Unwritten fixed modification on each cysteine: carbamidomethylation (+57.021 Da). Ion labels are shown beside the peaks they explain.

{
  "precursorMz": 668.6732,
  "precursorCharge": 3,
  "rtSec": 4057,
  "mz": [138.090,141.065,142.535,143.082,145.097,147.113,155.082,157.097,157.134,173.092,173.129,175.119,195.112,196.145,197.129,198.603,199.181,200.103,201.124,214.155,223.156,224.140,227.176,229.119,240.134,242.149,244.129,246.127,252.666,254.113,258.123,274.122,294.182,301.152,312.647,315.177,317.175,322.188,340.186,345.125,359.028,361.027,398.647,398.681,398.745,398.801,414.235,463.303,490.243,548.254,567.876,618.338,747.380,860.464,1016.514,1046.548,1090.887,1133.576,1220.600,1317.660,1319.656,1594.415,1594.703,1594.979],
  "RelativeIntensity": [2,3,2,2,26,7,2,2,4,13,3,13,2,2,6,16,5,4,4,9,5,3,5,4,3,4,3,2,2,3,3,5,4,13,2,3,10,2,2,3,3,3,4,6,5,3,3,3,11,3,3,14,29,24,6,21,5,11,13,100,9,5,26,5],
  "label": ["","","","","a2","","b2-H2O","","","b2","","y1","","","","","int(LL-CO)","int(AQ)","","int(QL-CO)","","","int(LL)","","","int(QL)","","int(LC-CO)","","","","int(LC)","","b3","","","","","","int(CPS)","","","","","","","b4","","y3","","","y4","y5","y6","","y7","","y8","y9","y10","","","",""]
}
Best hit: TAQLLCPSSWIEKWER (prob. 0.99)
Mods: only the fixed ones; Formula: C90H138N24O26S; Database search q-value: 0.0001; Protein match: Putative cytochrome C oxidase polypeptide vib (C4Q820); Protein positions: 68-83; Protein's organism: Schistosoma mansoni

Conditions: Organism of origin: Schistosoma mansoni. Experimental condition: material: esophageal fragment; time: adult, 45 days after mouse infection. The digest was prepared with trypsin.